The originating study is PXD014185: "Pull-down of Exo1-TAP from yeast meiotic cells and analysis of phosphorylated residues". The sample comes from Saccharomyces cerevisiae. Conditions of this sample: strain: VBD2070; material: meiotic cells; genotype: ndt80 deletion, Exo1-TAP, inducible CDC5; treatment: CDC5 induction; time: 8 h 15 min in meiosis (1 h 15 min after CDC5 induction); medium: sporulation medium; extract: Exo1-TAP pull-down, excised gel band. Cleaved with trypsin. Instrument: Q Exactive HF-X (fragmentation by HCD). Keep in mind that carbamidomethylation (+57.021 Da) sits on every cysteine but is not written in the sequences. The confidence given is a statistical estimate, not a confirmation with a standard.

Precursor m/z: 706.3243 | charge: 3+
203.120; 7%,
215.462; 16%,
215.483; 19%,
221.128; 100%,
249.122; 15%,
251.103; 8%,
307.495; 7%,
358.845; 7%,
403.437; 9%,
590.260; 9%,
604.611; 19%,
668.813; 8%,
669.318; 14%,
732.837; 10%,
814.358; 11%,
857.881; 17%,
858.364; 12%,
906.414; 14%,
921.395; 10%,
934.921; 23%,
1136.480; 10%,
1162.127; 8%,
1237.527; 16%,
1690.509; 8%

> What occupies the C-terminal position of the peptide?
That is lysine (K).

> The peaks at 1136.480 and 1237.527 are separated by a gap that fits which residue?
Observed difference: 101.047. Matching residue: threonine (T). Residue mass: 101.048.

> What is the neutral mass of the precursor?
The expression (m/z − 1.00728) × 3 evaluates to 2115.951 Da.

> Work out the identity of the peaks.
y6 = 669.32 | y8 = 921.40 | y10 = 1136.48 | y11 = 1237.53 | y12++ = 668.81 | y13++ = 732.84 | y14++ = 814.36 | y15++ = 857.88 | y16++ = 906.41 | y16+++ = 604.61 | y17++ = 934.92 | b2 = 249.12 | a2 = 221.13 | SY internal = 251.10

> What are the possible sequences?
TFGPSYQVTSQHDNSFSSK [99%]